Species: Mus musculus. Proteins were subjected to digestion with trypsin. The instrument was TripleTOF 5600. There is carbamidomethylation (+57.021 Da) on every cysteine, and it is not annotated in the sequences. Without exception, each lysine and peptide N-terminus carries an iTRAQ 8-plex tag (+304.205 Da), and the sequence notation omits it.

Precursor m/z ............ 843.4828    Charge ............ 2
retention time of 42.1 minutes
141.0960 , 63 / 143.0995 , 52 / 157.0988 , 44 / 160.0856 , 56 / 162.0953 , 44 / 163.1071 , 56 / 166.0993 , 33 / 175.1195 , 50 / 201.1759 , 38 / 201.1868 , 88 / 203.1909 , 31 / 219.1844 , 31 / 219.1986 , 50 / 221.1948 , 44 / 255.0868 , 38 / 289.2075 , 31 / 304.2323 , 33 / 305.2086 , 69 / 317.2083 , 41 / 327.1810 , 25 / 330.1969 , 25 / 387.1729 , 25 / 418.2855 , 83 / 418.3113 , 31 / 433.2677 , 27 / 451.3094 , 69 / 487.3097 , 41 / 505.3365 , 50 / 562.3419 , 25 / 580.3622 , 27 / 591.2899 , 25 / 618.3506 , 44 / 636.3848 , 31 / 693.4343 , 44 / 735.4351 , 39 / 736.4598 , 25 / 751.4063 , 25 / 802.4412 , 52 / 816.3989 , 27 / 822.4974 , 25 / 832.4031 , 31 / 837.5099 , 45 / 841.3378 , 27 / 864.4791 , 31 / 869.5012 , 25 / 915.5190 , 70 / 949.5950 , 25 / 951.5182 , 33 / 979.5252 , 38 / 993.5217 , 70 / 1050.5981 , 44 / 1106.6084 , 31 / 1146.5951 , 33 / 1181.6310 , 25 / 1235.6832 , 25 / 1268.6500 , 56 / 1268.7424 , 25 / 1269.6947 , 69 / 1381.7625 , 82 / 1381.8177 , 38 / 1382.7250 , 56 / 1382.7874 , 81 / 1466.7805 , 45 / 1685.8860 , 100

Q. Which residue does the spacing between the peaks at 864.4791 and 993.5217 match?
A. A difference of 129.0426 is observed; it matches glutamate (E), residue mass 129.0426.

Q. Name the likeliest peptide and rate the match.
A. ISMVEELEK
Confidence: 99%

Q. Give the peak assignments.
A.
451.3094,y1
580.3622,y2
693.4343,y3
822.4974,y4
951.5182,y5
1050.5981,y6
1181.6310,y7
1268.6500,y8
505.3365,b2
735.4351,b4
864.4791,b5
993.5217,b6
1106.6084,b7
562.3419,y2-H2O
487.3097,b2-H2O
618.3506,b3-H2O